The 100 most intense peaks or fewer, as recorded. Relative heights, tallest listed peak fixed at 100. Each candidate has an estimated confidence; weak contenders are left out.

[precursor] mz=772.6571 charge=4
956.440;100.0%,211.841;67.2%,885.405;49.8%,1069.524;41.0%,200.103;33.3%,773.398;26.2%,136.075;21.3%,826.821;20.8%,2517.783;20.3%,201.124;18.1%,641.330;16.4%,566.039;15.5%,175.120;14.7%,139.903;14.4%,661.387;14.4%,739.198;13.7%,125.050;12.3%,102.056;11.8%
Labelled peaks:
102.056: imm. E
175.120: y1
200.103: b3
201.124: int. VT
641.330: y5
885.405: y7
956.440: y8
1069.524: y9
Candidates, best first:
1. GAAIVVNRHEEILESVTSLLADEDTLHR (confidence 60%)
2. another sequence or form (confidence 40%)
Precursor neutral mass: 3086.599 Da

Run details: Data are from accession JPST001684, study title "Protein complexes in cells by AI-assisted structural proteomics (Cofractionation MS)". Taxon: Bacillus subtilis subsp. subtilis str. 168. Sample details: strain: 168. Protein cleavage by trypsin. The instrument was Q Exactive.